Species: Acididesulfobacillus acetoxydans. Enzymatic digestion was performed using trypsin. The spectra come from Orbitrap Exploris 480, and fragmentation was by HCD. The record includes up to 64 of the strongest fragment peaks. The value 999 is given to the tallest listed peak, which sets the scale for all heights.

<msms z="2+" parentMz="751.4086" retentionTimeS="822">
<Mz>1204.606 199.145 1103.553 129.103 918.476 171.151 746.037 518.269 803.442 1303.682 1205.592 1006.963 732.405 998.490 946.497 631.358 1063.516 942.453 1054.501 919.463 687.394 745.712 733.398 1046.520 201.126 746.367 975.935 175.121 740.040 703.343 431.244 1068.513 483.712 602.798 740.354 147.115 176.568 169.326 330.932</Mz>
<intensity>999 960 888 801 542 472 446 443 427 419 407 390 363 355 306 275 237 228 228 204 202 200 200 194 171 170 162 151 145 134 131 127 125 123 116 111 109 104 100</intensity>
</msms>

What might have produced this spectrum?
VVVTGQDATLSGAQR
Match confidence: 99%

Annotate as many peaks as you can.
{"a2": 171.151, "y1": 175.121, "b2": 199.145, "int. VT": 201.126, "y4": 431.244, "y5": 518.269, "y12²⁺": 602.798, "y6": 631.358, "y7": 732.405, "y8": 803.442, "y9": 918.476, "y10": 1046.520, "y11": 1103.553, "y12": 1204.606, "y13": 1303.682}